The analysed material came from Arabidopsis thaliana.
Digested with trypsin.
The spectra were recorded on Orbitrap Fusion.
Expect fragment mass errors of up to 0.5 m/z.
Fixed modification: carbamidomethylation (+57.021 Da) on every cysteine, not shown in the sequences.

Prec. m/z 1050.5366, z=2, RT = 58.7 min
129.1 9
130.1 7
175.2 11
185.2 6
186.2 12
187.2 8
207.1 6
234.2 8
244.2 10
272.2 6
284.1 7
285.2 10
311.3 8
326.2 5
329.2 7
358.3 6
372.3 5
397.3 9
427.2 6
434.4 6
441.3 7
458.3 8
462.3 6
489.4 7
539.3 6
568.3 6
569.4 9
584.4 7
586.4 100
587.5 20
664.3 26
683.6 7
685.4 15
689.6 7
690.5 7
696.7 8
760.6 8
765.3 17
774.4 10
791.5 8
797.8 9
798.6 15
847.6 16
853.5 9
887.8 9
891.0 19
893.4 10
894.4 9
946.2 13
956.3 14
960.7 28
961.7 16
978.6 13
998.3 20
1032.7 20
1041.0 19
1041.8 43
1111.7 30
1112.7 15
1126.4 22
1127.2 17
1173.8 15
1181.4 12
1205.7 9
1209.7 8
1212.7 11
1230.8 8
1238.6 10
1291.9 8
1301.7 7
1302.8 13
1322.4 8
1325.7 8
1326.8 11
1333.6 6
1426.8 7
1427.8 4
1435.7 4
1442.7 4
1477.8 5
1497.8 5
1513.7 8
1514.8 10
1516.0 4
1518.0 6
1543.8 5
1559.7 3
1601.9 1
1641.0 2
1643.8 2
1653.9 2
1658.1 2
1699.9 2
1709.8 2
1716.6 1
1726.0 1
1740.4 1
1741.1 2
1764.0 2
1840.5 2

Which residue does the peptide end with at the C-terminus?
K, that is, lysine.

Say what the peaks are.
234.2  y2 +SK
489.4  y5 +PGT
586.4  y6 +P
685.4  y7 +V
1041.0  y10 +LEI
1518.0  y14
186.2  b2 +AN
285.2  b3 +V
1173.8  b11
1514.8  b14 +EIV
129.1  y1-H2O
568.3  y6-H2O
569.4  y6-NH3
1497.8  b14-NH3
683.6  a7
798.6  y8 or b8
1302.8  y12 or b12
1041.8  parent-H2O^2
587.5  y6 iso1
1516.0  b14 iso1

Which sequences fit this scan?
ANVVQAQSDM[Oxidation]LEIVPPGTSK, 99%

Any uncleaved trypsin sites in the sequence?
None.

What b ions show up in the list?
b2, b3, b11 and b14.

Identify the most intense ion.
Ion: y6. m/z: 586.4. Corresponds to the last 6 residues (PPGTSK), charge 1+.

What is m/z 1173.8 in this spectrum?
The identity of the m/z 1173.8 peak is b11: the first 11 residues (ANVVQAQSDML), charge 1+.